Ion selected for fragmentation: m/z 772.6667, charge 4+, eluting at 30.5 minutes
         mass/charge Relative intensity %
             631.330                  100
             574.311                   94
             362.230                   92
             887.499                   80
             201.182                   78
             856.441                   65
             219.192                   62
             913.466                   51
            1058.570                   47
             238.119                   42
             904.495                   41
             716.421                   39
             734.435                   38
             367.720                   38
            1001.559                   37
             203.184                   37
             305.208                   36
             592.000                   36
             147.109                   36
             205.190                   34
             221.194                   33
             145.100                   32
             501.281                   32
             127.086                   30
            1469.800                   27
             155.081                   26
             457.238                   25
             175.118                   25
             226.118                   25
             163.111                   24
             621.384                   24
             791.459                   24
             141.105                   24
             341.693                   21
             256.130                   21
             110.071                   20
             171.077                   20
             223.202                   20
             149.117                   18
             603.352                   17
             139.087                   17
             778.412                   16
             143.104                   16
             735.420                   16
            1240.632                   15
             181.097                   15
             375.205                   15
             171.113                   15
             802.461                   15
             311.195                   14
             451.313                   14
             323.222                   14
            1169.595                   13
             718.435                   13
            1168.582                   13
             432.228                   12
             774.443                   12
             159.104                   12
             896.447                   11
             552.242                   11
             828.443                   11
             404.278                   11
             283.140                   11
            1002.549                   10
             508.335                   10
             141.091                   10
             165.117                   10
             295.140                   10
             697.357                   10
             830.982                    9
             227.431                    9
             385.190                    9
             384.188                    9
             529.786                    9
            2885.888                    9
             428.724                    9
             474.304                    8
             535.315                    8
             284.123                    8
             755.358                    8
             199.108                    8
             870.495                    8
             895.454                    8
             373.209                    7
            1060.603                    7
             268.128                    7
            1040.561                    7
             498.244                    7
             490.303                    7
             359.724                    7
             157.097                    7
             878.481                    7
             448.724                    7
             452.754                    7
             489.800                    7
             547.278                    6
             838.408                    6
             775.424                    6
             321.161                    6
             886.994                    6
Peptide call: (itraq8)-GPNGPQGPTGFP(ox)GP(ox)K(itraq8)GPP(ox)GP(ox)P(ox)GK(itraq8) (prob. 0.75) / anything else (prob. 0.25)
Neutral mass: 3086.638 Da
Interpreted peaks:
451.313 y1+
508.335 y2+
621.384 y3+
311.195 y3++
734.435 y4+
367.720 y4++
791.459 y5+
904.495 y6+
452.754 y6++
1001.559 y7+
501.281 y7++
1058.570 y8+
529.786 y8++
802.461 y10++
535.315 y10+++
830.982 y11++
887.499 y12++
592.000 y12+++
362.230 b1+
716.421 y4-H2O+
774.443 y5-NH3+
895.454 b7-NH3+
238.119 int. GPT-H2O
256.130 int. GPT
268.128 int. GPP(ox)
283.140 int. GPQ
284.123 int. P(ox)GP(ox)
384.188 int. QGPT
870.495 int. P(ox)GP(ox)K(itraq8)GP

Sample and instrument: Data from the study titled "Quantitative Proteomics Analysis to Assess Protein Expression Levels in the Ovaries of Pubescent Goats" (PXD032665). Organism(s): Capra hircus. The proteins underwent trypsin digestion. The measurements were made on Q Exactive HF.